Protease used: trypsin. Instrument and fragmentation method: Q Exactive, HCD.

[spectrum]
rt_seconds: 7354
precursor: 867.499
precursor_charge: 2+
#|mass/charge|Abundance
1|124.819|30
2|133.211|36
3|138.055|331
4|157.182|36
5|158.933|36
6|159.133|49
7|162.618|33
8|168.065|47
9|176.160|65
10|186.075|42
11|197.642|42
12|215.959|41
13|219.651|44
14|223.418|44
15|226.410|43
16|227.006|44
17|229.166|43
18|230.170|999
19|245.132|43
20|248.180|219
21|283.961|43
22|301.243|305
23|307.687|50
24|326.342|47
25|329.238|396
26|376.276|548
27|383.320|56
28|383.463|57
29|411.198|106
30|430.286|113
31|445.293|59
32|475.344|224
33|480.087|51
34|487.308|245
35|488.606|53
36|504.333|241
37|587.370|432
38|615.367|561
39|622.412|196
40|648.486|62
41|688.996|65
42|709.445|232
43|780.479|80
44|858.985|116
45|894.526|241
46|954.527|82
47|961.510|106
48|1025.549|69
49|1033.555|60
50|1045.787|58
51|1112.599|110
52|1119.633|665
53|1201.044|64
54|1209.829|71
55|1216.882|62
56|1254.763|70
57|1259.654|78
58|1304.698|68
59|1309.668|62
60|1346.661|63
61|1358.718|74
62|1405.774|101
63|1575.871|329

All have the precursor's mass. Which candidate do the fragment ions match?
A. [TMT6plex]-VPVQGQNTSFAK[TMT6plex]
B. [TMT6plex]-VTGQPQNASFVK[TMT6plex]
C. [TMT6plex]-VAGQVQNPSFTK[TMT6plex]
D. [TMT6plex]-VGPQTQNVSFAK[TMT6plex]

Pick B, [TMT6plex]-VTGQPQNASFVK[TMT6plex]. Ion types: b and y; matched: 4 for A, 18 for B, 4 for C and 7 for D.

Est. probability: 0.99
Peak annotations: 376.276 (y1); 475.344 (y2); 622.412 (y3); 709.445 (y4); 780.479 (y5); 894.526 (y6); 1119.633 (y8); 1304.698 (y10); 1405.774 (y11); 329.238 (b1); 430.286 (b2); 487.308 (b3); 615.367 (b4); 954.527 (b7); 1025.549 (b8); 1112.599 (b9); 1259.654 (b10); 1358.718 (b11); 301.243 (a1); 587.370 (a4); 858.985 (precursor-17^2); 411.198 (GQPQ internal); 230.170 (cleaved tag)